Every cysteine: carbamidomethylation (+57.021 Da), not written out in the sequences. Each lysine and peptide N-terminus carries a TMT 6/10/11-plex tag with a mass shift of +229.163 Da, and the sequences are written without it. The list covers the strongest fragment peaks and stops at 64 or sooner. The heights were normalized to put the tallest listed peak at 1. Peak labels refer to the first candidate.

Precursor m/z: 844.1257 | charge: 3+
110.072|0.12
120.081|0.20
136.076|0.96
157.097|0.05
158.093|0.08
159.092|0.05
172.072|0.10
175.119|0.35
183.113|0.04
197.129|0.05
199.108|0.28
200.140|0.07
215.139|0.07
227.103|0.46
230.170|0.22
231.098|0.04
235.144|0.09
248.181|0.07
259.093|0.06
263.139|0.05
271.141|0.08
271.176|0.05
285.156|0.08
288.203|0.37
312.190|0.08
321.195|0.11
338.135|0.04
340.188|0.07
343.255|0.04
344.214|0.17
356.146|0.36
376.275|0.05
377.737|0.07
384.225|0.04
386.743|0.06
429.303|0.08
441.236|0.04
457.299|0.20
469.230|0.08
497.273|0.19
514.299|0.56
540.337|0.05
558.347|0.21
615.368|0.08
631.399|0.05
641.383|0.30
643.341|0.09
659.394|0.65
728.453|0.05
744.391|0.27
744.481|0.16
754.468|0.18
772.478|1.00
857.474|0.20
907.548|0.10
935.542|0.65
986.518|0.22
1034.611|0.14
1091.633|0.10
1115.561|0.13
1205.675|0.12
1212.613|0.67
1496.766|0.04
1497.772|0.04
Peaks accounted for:
ion	m/z
imm. Y	136.076
VG internal	157.097
y1-NH3+	158.093
GN internal	172.072
y1+	175.119
IT-H2O internal	197.129
PE-CO internal	199.108
IT internal	215.139
PE internal	227.103
whole tag	230.170
TE internal	231.098
YV-CO internal	235.144
EE internal	259.093
YV internal	263.139
VGN internal	271.141
y2-NH3+	271.176
GNL internal	285.156
y2+	288.203
PEE-H2O internal	338.135
LPE internal	340.188
b1+	344.214
PEE internal	356.146
VGNL internal	384.225
a2+	429.303
ITEP internal	441.236
b2+	457.299
LPEE internal	469.230
y4-NH3+	497.273
y4+	514.299
b3-H2O+	540.337
b3+	558.347
a4+	631.399
b4-H2O+	641.383
y5+	643.341
b4+	659.394
y6+	744.391
a5+	744.481
b5-H2O+	754.468
b5+	772.478
y7+	857.474
a6+	907.548
b6+	935.542
y8+	986.518
b7+	1034.611
b8+	1091.633
y9+	1115.561
b9+	1205.675
y10+	1212.613
y13+	1496.766
y13+ M+1	1497.772
Call: NITTLYVGNLPEEITEPELR [high, 99%]
PTMs: only the fixed ones
Molecular formula: C110[13C]4H185N26[15N]O37
Theoretical neutral mass: 2529.3529 Da
Precursor error: +0.9 ppm
Bonds covered: 18 of 19
Organism: Drosophila melanogaster
Observed mass: 2529.355 Da
Order taken from the database: P17-E18

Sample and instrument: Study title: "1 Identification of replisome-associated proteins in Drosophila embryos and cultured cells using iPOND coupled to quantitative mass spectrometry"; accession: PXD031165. This sample is of Drosophila melanogaster origin. EdU pulse (about 10 min) or thymidine chase (30 min), formaldehyde fixation, click biotinylation, streptavidin capture; trypsin digestion, TMT10plex labelling, MudPIT LC-MS/MS on Exploris 480 (embryos) or Q Exactive HF (S2 cells), Proteome Discoverer search results. Experimental condition: extract: iPOND streptavidin pull-down of EdU-labelled nascent chromatin; multiplexed conditions: EdU pulse and thymidine chase replicates. Proteolysis was carried out with trypsin. MS/MS fragmentation: HCD.